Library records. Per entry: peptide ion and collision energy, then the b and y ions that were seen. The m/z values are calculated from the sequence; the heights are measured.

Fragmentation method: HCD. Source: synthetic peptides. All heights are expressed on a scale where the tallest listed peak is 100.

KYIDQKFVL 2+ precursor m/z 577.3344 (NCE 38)
776.430|100% b6;
648.335|86% b5;
520.277|83% b4;
405.250|68% b3;
292.166|61% b2;
231.170|56% y2;
506.334|41% y4;
132.102|33% y1;
462.253|29% b7++;
923.499|27% b7;
862.503|13% y7;
634.392|11% y5;
749.419|11% y6

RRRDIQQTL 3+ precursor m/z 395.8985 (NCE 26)
477.273|100% b7++;
413.244|42% b6++;
132.102|39% y1;
233.150|25% y2;
292.672|22% b4++;
527.797|14% b8++;
349.214|10% b5++;
235.159|6% b3++;
313.210|5% b2;
489.267|5% y4;
361.208|4% y3;
584.338|2% b4;
602.351|1% y5

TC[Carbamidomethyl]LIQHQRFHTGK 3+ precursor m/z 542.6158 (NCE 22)
682.881|100% y11++;
626.339|33% y10++;
262.086|26% b2;
569.797|16% y9++;
762.896|10% y12++;
375.170|8% b3;
147.113|6% y1;
740.367|6% b12++;
505.768|6% y8++;
661.333|5% b10++;
305.182|5% y3

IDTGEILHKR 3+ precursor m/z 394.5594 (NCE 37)
553.357|100% y4;
440.273|90% y3;
175.119|86% y1;
666.441|53% y5;
303.214|42% y2;
852.505|41% y7;
220.640|16% y3++;
795.484|16% y6;
229.118|15% b2;
426.756|13% y7++;
277.182|12% y4++;
333.724|12% y5++;
477.280|6% y8++;
398.245|3% y6++;
516.230|2% b5;
534.793|1% y9++;
330.166|1% b3;
387.187|1% b4;
953.553|1% y8;
152.111|1% y2++

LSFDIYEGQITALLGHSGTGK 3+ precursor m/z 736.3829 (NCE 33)
1041.569|100% y11;
643.316|98% y7;
816.423|83% y16++;
463.219|77% b4;
201.123|73% b2;
756.400|64% y8;
940.521|49% y10;
869.484|48% y9;
670.370|41% y14++;
1154.653|38% y12;
734.891|37% y15++;
449.235|36% y5;
1339.733|28% y14;
586.294|21% y6;
930.479|19% y18++;
872.965|18% y17++;
1047.529|16% y20++;
1004.013|15% y19++;
576.303|13% b5;
204.134|12% y2;
1468.775|11% y15;
577.830|11% y12++;
521.288|10% y11++;
362.203|9% y4;
147.113|8% y1;
348.192|7% b3;
1282.711|6% y13;
1631.839|5% y16;
641.859|4% y13++;
378.704|4% y8++

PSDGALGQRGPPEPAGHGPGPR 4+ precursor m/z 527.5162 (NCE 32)
423.222|100% y9++;
670.668|89% y21+++;
483.267|83% y5;
783.898|80% y16++;
845.438|61% y9;
677.348|60% y7;
631.810|57% b13++;
641.658|44% y20+++;
518.762|40% b11++;
185.092|38% b2;
748.385|37% y8;
310.667|30% y6++;
426.246|30% y4;
339.178|28% y7++;
561.273|27% b18+++;
613.307|26% y13++;
470.236|26% b10++;
840.440|24% y17++;
584.308|22% y18+++;
603.315|21% y19+++;
272.172|20% y2;
536.270|18% y11++

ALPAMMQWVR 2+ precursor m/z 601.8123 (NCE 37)
850.406|100% y6;
921.443|100% y7;
1018.496|63% y8;
719.366|50% y5;
175.119|39% y1;
588.325|30% y4;
460.267|14% y3;
509.752|13% y8++;
185.128|13% b2;
274.187|7% y2;
282.181|4% b3;
353.218|4% b4

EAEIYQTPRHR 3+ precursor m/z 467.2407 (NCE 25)
479.254|100% y7++;
535.796|34% y8++;
600.318|26% y9++;
397.723|17% y6++;
333.693|5% y5++;
635.836|4% y10++;
201.087|3% b2;
175.119|3% y1;
330.130|1% b3;
283.169|1% y4++;
312.178|1% y2;
565.332|1% y4;
666.379|1% y5;
443.214|1% b4;
794.438|1% y6

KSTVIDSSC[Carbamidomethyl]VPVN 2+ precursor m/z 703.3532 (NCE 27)
329.182|100% y3;
1077.525|78% b10;
587.792|14% b11++;
978.456|13% b9;
133.061|8% y1;
529.334|7% b5;
588.281|4% y5;
232.129|4% y2;
1273.646|4% b12;
644.361|4% b6;
539.266|3% b10++;
416.250|3% b4;
428.250|3% y4;
637.326|3% b12++;
818.425|2% b8;
731.393|2% b7;
489.732|1% b9++;
762.345|1% y7;
990.456|1% y9;
675.313|1% y6;
409.716|1% b8++;
1174.577|1% b11

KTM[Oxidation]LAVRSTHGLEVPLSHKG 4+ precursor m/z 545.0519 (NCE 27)
480.926|100% b13+++;
638.362|82% y6;
319.685|69% y6++;
513.949|61% b14+++;
720.885|56% b13++;
770.419|36% b14++;
541.309|22% y5;
204.134|14% y2;
683.702|12% y19+++;
599.822|11% b11++;
400.217|11% b11+++;
437.912|10% b12+++;
656.364|10% b12++;
428.225|9% y4;
369.219|9% y7++;
571.311|8% b10++;
737.430|5% y7;
866.473|5% y8;
518.793|4% y10++;
381.210|3% b10+++;
341.193|3% y3;
658.691|3% b18+++;
650.019|2% y18+++;
433.740|1% y8++